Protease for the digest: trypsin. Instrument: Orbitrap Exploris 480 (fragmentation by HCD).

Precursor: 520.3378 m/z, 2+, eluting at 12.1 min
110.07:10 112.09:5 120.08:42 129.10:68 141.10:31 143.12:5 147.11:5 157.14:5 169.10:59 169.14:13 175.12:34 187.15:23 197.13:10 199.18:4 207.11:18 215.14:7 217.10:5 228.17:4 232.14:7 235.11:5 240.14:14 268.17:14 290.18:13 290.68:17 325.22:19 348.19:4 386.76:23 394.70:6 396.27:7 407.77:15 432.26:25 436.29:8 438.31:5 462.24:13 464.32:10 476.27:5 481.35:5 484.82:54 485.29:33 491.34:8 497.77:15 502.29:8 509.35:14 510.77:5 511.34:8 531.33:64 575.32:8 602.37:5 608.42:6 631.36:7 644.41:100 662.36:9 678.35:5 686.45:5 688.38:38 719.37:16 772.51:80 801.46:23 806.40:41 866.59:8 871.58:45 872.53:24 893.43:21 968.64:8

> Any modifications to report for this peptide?
No, there is none to report.

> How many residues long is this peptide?
Number of residues: 10.

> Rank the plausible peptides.
APVKLVTVGR (prob. 99%)

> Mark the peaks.
175.12 -> y1, 232.14 -> y2, 432.26 -> y4, 531.33 -> y5, 644.41 -> y6, 772.51 -> y7, 386.76 -> y7^2+, 871.58 -> y8, 436.29 -> y8^2+, 968.64 -> y9, 484.82 -> y9^2+, 169.10 -> b2, 268.17 -> b3, 396.27 -> b4, 509.35 -> b5, 608.42 -> b6, 491.34 -> b5-H2O, 141.10 -> a2, 481.35 -> a5, 511.34 -> p-H2O^2+, 169.14 -> internal PV-CO, 197.13 -> internal PV, 228.17 -> internal VK, 325.22 -> internal PVK, 438.31 -> internal PVKL, 112.09 -> imm. R-NH3

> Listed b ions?
b2, b3, b4, b5 and b6.

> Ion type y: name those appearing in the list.
y1, y2, y4, y5, y6, y7, y8 and y9.

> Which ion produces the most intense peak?
The ion y6 gives the peak at m/z 644.41; it corresponds to the last 6 residues (LVTVGR), charge 1+.